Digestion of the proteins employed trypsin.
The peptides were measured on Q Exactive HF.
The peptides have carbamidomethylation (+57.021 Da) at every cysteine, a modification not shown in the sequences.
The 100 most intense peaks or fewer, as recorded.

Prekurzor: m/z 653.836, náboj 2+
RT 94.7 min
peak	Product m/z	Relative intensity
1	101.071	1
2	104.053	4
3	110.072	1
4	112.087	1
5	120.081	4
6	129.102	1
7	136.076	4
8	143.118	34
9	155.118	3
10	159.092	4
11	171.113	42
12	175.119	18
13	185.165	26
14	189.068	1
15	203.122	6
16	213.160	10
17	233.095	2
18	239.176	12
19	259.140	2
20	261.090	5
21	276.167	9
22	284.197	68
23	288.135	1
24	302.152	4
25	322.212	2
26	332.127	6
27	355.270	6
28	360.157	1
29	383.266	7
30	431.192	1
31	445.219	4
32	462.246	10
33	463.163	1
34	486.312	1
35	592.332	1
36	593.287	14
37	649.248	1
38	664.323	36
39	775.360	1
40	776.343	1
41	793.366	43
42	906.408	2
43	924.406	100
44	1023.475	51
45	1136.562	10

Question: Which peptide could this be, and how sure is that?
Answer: GLLVMEAMWTR 99%

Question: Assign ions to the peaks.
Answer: 924.41 y7, 284.20 b3, 1023.48 y8, 793.37 y6, 171.11 b2, 664.32 y5, 143.12 a2, 185.17 int LV-CO, 175.12 y1, 593.29 y4, 213.16 int LV, 462.25 y3, 1136.56 y9, 276.17 y2, 383.27 b4, 332.13 int MEA, 355.27 a4, 261.09 int ME, 445.22 y3-NH3, 104.05 imm(M), 159.09 imm(W), 259.14 y2-NH3, 233.10 int ME-CO, 360.16 int VME, 288.14 int WT, 775.36 y6-H2O, 776.34 y6-NH3, 112.09 imm(R-NH3)

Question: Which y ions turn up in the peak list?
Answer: y1, y2, y3, y4, y5, y6, y7, y8 and y9.

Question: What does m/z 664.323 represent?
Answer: The peak at m/z 664.323 is the ion y5, which here means the last 5 residues (AMWTR), charge 1+.

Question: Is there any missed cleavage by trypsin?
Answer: Zero missed sites.

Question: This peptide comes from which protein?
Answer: Gfo/Idh/MocA family oxidoreductase (NMQ05_12830, A0ACD4B366, Microbacterium maritypicum), residues 115 to 125 (not unique: other genes encoding it, 2).